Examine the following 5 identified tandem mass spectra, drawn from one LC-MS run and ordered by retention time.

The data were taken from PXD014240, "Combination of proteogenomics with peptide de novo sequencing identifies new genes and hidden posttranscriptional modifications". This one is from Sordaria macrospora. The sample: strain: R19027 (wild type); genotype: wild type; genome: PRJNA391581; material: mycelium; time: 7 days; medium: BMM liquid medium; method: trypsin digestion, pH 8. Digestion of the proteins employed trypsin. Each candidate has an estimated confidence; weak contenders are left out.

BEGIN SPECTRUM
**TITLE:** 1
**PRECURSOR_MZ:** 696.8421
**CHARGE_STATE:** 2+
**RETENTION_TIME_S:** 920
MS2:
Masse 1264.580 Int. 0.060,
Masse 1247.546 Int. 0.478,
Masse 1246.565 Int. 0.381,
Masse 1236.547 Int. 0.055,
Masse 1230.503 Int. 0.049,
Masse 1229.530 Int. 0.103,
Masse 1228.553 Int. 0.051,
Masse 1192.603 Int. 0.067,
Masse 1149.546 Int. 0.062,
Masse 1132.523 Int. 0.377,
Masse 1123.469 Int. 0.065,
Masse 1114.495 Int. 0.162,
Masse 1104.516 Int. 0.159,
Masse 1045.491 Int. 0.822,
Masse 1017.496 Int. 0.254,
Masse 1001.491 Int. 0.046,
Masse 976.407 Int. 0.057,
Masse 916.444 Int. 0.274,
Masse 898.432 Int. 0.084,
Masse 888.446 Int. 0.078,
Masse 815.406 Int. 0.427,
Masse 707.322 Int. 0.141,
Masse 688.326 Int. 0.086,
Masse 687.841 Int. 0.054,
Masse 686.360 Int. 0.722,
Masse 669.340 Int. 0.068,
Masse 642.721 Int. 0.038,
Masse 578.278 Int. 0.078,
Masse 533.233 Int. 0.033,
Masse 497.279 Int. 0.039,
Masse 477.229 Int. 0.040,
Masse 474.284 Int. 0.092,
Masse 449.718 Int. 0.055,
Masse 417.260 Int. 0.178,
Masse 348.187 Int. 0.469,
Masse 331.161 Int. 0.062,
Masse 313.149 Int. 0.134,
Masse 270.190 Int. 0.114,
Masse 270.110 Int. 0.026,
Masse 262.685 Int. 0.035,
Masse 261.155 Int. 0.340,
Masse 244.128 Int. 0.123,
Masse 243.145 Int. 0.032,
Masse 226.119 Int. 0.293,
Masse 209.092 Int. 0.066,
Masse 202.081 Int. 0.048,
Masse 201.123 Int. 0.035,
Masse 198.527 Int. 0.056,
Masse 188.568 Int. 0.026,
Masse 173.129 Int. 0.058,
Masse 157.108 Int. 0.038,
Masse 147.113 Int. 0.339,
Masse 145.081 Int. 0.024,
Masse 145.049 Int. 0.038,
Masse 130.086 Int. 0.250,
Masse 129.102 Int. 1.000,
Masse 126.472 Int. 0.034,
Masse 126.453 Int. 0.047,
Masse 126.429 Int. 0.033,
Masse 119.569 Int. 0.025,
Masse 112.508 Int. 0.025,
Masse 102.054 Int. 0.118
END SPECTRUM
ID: RLFGPDETESNK, probability 0.99
Annotation: imm. E 102.054 | y1-H2O 129.102 | y1-NH3 130.086 | y1 147.113 | internal SN 202.081 | y2-H2O 243.145 | y2-NH3 244.128 | y2 261.155 | internal GPD 270.110 | b2 270.190 | y3-NH3 331.161 | y3 348.187 | b3 417.260 | b8-H2O²⁺ 449.718 | b4 474.284 | y4 477.229 | y5 578.278 | b6-NH3 669.340 | b6 686.360 | prec-H2O²⁺ 687.841 | prec-NH3²⁺ 688.326 | y6 707.322 | b7 815.406 | b8-H2O 898.432 | b8 916.444 | y9 976.407 | a9 1017.496 | b9 1045.491 | b10 1132.523 | b11-H2O 1228.553 | b11-NH3 1229.530 | b11 1246.565

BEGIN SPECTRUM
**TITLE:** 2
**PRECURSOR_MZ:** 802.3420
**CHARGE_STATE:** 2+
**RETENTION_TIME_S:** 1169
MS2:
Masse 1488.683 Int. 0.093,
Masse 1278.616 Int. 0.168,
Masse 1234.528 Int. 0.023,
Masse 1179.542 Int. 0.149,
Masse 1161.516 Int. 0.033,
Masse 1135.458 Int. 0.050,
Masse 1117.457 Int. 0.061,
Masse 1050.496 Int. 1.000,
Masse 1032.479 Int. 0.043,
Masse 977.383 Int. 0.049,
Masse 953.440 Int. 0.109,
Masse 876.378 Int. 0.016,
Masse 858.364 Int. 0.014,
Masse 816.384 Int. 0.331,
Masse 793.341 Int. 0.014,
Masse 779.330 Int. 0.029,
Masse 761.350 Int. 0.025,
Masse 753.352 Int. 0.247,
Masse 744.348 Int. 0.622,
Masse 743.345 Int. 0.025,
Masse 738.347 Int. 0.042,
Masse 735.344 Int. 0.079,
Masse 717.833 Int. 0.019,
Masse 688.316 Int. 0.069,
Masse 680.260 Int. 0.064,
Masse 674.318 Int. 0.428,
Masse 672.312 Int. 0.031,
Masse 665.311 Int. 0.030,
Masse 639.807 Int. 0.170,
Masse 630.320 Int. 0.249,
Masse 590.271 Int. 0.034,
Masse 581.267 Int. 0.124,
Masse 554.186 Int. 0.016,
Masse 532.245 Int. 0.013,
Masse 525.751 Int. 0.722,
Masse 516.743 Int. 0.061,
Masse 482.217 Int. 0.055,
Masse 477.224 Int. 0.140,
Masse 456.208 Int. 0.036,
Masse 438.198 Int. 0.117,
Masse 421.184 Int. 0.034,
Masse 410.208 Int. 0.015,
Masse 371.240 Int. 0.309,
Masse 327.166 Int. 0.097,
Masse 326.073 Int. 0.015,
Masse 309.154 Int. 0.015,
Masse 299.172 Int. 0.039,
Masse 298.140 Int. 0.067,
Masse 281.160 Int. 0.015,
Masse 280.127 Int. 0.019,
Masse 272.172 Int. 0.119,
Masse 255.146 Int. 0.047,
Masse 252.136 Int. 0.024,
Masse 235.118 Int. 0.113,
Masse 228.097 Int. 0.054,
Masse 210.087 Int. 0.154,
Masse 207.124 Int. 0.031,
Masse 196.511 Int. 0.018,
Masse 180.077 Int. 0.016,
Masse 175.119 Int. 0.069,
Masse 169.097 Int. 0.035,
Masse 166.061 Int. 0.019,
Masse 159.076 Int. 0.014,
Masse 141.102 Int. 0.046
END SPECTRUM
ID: ASS(ph)VEPHADGSDVPR, probability 0.99
Annotation: b2 159.076 | y1 175.119 | internal PH-CO 207.124 | b3-H3PO4 228.097 | internal PH 235.118 | y2-NH3 255.146 | y2 272.172 | b3 326.073 | b4-H3PO4 327.166 | y3 371.240 | internal PHAD 421.184 | b5-H3PO4 456.208 | y9²⁺ 477.224 | y10-H2O²⁺ 516.743 | y10²⁺ 525.751 | b5 554.186 | y11-H2O²⁺ 581.267 | y11²⁺ 590.271 | y6 630.320 | y12²⁺ 639.807 | y13-H3PO4²⁺ 674.318 | y14-H3PO4²⁺ 717.833 | prec-H3PO4²⁺ 753.352 | prec-H2O²⁺ 793.341 | y8 816.384 | b9-H3PO4 876.378 | y9 953.440 | y10-H2O 1032.479 | y10 1050.496 | b12-H3PO4 1135.458 | y11 1179.542 | b13-H3PO4 1234.528 | y12 1278.616

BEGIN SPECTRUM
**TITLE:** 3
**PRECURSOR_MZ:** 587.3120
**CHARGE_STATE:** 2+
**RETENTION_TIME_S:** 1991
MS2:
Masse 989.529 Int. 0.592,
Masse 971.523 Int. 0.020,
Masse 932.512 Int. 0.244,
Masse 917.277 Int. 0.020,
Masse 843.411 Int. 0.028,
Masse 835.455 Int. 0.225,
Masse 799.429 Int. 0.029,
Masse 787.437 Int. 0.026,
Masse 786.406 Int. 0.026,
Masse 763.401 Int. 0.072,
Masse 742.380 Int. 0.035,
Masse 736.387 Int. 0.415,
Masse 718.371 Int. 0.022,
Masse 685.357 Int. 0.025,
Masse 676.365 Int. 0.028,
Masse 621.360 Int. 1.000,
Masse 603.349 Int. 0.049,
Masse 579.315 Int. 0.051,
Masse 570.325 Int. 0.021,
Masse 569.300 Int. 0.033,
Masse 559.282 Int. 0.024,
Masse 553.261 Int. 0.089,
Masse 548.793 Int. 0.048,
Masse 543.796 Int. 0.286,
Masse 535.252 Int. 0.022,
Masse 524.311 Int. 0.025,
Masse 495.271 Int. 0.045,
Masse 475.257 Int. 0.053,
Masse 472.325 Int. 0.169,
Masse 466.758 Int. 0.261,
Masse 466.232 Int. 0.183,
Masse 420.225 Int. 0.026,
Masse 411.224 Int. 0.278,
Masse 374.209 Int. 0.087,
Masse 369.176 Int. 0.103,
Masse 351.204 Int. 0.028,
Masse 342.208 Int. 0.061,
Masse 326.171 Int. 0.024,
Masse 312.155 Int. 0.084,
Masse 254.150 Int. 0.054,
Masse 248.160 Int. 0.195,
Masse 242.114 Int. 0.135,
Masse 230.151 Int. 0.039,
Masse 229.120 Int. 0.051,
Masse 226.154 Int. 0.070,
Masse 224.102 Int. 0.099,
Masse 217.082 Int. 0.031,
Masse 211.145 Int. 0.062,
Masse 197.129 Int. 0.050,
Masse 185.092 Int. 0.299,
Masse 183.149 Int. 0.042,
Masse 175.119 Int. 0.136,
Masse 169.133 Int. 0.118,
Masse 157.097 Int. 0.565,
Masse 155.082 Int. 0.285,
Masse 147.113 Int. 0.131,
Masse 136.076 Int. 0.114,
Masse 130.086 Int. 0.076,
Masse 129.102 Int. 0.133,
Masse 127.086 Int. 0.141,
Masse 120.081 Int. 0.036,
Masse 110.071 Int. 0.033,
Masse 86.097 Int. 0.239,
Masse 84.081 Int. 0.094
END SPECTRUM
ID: SPGPVDPIYTK, probability 0.99
Annotation: imm. K-NH3 84.081 | imm. L/I 86.097 | internal PG-CO 127.086 | y1-H2O 129.102 | y1-NH3 130.086 | imm. Y 136.076 | y1 147.113 | internal PG 155.082 | a2 157.097 | internal PV-CO 169.133 | internal PI-CO 183.149 | b2 185.092 | internal PV 197.129 | internal PI 211.145 | b3-H2O 224.102 | y2-H2O 230.151 | b3 242.114 | y2 248.160 | internal GPV 254.150 | internal PVD 312.155 | internal DPI 326.171 | internal PGPV 351.204 | internal GPVD 369.176 | internal PIY 374.209 | y3 411.224 | b5-H2O 420.225 | internal PGPVD 466.232 | y8²⁺ 466.758 | internal PIYT 475.257 | y9²⁺ 495.271 | y4 524.311 | b6-H2O 535.252 | y10²⁺ 543.796 | b6 553.261 | y5-H2O 603.349 | y5 621.360 | internal PVDPIY 685.357 | y6-H2O 718.371 | y6 736.387 | b8 763.401 | y7 835.455 | y8 932.512 | y9-H2O 971.523 | y9 989.529

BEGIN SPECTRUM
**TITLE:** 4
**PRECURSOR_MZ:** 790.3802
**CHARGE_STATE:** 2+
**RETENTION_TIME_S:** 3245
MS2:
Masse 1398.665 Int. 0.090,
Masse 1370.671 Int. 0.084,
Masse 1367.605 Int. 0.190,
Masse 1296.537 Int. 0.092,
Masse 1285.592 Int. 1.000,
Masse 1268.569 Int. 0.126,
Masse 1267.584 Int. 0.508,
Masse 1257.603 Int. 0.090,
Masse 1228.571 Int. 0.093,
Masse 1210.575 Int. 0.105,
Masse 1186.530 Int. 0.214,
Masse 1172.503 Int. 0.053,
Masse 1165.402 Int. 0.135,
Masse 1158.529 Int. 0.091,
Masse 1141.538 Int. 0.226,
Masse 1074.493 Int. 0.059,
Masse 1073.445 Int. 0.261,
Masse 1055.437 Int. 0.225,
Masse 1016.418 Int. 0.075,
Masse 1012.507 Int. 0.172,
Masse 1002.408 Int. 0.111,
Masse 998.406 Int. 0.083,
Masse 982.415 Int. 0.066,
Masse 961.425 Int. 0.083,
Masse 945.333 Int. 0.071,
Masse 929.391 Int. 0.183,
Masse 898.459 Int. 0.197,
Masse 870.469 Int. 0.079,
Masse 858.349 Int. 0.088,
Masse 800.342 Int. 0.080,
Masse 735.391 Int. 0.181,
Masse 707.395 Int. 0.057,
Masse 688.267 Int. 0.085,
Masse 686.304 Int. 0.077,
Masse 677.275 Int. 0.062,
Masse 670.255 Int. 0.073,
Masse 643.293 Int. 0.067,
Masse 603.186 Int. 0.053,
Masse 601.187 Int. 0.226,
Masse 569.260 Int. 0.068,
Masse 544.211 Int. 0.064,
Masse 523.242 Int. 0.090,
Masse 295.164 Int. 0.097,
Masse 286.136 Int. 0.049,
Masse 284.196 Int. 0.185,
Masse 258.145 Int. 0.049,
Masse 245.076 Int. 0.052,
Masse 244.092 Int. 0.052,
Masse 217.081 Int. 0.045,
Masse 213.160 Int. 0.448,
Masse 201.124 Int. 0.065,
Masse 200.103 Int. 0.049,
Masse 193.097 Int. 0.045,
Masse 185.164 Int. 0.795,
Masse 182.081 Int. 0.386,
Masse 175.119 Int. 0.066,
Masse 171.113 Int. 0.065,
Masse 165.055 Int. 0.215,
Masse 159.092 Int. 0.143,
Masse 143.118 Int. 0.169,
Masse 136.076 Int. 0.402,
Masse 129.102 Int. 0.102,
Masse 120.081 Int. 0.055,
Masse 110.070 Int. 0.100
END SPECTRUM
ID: VIAWQHYNESGIY, probability 0.99
Annotation: imm. H 110.070 | imm. Y 136.076 | internal GI-CO 143.118 | imm. W 159.092 | internal GI 171.113 | y1 182.081 | a2 185.164 | b2 213.160 | internal ES 217.081 | internal NE 244.092 | internal SGI 258.145 | b3 284.196 | y2 295.164 | internal AWQH 523.242 | internal HYNE 544.211 | b11²⁺ 643.293 | a6 707.395 | b6 735.391 | b7 898.459 | y8 982.415 | b8 1012.507 | b9 1141.538 | b10-H2O 1210.575 | b10 1228.571 | a11 1257.603 | b11-H2O 1267.584 | b11-NH3 1268.569 | b11 1285.592 | y11 1367.605 | b12 1398.665

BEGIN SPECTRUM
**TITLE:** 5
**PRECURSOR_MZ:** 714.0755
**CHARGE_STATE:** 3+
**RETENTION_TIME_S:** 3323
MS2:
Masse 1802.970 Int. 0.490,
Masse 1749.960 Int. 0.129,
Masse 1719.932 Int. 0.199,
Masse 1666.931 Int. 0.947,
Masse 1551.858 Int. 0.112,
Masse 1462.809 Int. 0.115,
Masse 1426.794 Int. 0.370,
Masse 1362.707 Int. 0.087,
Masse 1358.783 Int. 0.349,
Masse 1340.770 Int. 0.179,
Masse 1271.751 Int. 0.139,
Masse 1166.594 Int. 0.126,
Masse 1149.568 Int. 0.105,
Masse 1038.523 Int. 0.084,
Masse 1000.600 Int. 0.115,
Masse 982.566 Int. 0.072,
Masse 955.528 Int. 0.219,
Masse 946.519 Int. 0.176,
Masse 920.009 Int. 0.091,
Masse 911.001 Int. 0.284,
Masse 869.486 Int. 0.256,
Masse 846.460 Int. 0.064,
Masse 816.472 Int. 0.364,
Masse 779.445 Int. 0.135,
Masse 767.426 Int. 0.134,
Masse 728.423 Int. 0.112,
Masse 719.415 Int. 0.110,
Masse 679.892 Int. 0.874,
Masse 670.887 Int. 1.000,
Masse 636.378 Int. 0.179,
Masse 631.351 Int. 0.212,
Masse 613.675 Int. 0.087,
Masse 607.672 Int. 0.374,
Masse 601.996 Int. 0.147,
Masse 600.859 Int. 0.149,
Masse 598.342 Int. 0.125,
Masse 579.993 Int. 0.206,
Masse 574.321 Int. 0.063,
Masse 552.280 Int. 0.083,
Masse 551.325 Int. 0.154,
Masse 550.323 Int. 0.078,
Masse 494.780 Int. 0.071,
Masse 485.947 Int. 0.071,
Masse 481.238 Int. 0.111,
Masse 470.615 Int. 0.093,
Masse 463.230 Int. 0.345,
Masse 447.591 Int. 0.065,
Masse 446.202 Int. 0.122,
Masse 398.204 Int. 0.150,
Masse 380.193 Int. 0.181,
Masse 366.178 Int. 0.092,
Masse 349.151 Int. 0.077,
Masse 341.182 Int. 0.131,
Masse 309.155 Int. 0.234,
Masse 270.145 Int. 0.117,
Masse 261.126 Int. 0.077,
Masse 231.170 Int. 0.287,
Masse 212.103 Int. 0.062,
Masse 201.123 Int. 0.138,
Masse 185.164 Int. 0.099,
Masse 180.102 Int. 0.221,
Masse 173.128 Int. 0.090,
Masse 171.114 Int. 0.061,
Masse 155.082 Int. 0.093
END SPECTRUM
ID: LSSAPLKHPGLVASPPNATAVL, probability 0.90
Annotation: internal PG 155.082 | internal GL 171.114 | a2 173.128 | b2 201.123 | internal PN 212.103 | y2 231.170 | b3-H2O 270.145 | internal PPN 309.155 | b4-H2O 341.182 | internal PPNA 380.193 | internal PPNAT 481.238 | b10²⁺ 494.780 | b11²⁺ 551.325 | internal PPNATA 552.280 | b12²⁺ 600.859 | b13²⁺ 636.378 | b14-H2O²⁺ 670.887 | b14²⁺ 679.892 | b15-H2O²⁺ 719.415 | b15²⁺ 728.423 | b8-H2O 816.472 | b19-H2O²⁺ 911.001 | b19²⁺ 920.009 | b20-H2O²⁺ 946.519 | b20²⁺ 955.528 | b13 1271.751 | b14-H2O 1340.770 | b14 1358.783 | b17 1666.931